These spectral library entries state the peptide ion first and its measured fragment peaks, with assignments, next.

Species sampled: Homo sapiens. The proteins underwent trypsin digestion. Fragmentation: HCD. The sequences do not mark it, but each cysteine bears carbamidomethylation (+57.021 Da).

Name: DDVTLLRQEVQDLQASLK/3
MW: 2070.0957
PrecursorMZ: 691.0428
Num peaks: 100
143.119 15
147.113 50 y1
155.082 9
171.077 24
171.113 14
173.129 14
175.119 23
183.113 17
183.149 13
185.056 54
186.087 10
187.108 9
187.144 22 int TL-CO
197.129 20 int TL-H2O
199.109 11
199.180 20 int LL-CO
201.124 42 y4-NH3²⁺
203.066 49 a2
204.135 25
211.144 14
215.139 17 int TL
219.080 44
226.118 12
227.103 24
227.175 18 int LL
228.135 15 int VQ
229.117 13 int EV
231.061 100 b2
234.146 17
242.149 14 int LQ
244.093 11 int QD
247.075 67
258.109 8 int QE
260.197 28 y2
271.177 22
299.172 20
302.136 18 a3
310.213 10
319.160 21
330.129 34 b3
347.230 39 y3
357.176 14 int QEV
358.144 9
360.159 50
374.137 17
384.263 13
395.156 10
413.167 46 b4-H2O
418.267 39 y4
431.178 32 b4
450.221 9
473.249 15
482.224 21
484.325 8 int TLLR
498.340 61
526.253 15 b5-H2O
527.292 10 int LRQE
528.310 9 y5-H2O
529.299 11 y5-NH3
546.327 19 y5
563.301 8
569.377 29
612.382 10
626.360 8
638.315 22
640.376 10
659.409 45 y6
673.344 10
682.461 21
707.887 10 y12²⁺
737.386 14
741.428 29
756.395 9
764.425 24 y13²⁺
774.436 41 y7
797.491 37
812.480 8
813.445 14 b7
820.971 24 y14²⁺
825.486 18
840.495 20
851.440 14
869.450 17
871.496 53 y15²⁺
885.468 22 y8-NH3
902.497 49 y8
911.538 9
921.530 9
940.519 10
941.509 12 b8
950.513 11
967.600 13
968.564 17
982.527 14
1001.557 19 y9
1012.486 11
1070.553 44 b9
1083.580 26
1169.622 14 b10
1196.659 11
Estimated probability: 99%